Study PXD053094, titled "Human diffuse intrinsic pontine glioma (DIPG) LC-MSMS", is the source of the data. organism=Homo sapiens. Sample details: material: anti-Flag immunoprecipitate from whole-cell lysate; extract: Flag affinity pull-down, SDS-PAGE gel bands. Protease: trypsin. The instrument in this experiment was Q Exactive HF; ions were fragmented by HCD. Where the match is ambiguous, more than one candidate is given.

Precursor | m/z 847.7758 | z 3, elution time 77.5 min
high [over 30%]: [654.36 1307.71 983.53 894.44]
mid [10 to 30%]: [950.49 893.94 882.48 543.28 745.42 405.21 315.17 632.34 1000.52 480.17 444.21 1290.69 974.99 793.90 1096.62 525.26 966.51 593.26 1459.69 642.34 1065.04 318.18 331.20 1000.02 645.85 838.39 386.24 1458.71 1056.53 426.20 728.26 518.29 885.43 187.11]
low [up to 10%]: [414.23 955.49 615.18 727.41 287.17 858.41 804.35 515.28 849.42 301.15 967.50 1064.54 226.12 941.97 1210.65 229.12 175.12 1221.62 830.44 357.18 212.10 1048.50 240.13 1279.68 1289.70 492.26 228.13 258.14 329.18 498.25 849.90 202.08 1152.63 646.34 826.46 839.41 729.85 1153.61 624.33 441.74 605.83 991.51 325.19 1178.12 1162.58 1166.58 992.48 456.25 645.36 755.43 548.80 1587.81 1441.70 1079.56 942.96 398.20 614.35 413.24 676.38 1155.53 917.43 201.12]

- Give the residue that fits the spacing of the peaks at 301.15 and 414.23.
  The gap comes to 113.08. The residue that fits is leucine or isoleucine (L/I), residue mass 113.08.

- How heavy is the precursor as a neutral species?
  In daltons, 2540.306, from (m/z − 1.00728) × 3.

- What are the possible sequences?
  VSGGLEVLAEKC(+47.98)PNLTHLNLSGNK
Estimated probability: 90%

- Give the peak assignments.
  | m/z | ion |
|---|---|
| 654.36 | y(12)++ |
| 1307.71 | y(12) |
| 983.53 | y(9) |
| 894.44 | y(16)++ isotope |
| 950.49 | y(17)++ |
| 893.94 | y(16)++ |
| 882.48 | y(8) |
| 543.28 | b(6) |
| 745.42 | y(7) |
| 405.21 | y(4) |
| 315.17 | NLS internal |
| 632.34 | y(6) |
| 1000.52 | y(18)++ isotope |
| 480.17 | AEKC(+47.98) internal |
| 1290.69 | y(12)-NH3 |
| 793.90 | y(14)++ |
| 1096.62 | y(10) |
| 525.26 | b(6)-H2O |
| 642.34 | b(7) |
| 1065.04 | y(19)++ isotope |
| 318.18 | y(3) |
| 1000.02 | y(18)++ |
| 645.85 | y(12)-NH3++ |
| 386.24 | a(5) |
| 1458.71 | y(13) |
| 518.29 | y(5) |
| 885.43 | y(16)-NH3++ |
| 187.11 | b(2) |
| 414.23 | b(5) |
| 727.41 | y(7)-H2O |
| 858.41 | y(15)++ |
| 515.28 | a(6) |
| 849.42 | y(15)-H2O++ |
| 301.15 | b(4) |
| 1064.54 | y(19)++ |
| 226.12 | b(3)-H2O |
| 941.97 | y(17)-NH3++ |
| 1210.65 | y(11) |
| 229.12 | EV internal |
| 1221.62 | y(23)++ |
| 357.18 | GGLE internal |
| 212.10 | PN internal |
| 240.13 | EK-H2O internal |
| 1289.70 | y(12)-H2O |
| 492.26 | y(9)++ |
| 228.13 | NL internal |
| 258.14 | EK internal |
| 329.18 | AEK internal |
| 849.90 | y(15)-NH3++ |
| 202.08 | SGG internal |
| 826.46 | b(9) |
| 729.85 | y(13)++ |
| 624.33 | b(7)-H2O |
| 441.74 | y(8)++ |
| 605.83 | y(11)++ |
| 991.51 | y(18)-NH3++ |
| 325.19 | PNL internal |
| 645.36 | y(12)-H2O++ |
| 755.43 | b(8) |
| 548.80 | y(10)++ |
| 413.24 | EVLA internal |
| 676.38 | PNLTHL internal |
| 201.12 | LS internal |

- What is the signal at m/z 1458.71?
  The ion y(13) accounts for m/z 1458.71: the last 13 residues (CPNLTHLNLSGNK), charge 1+.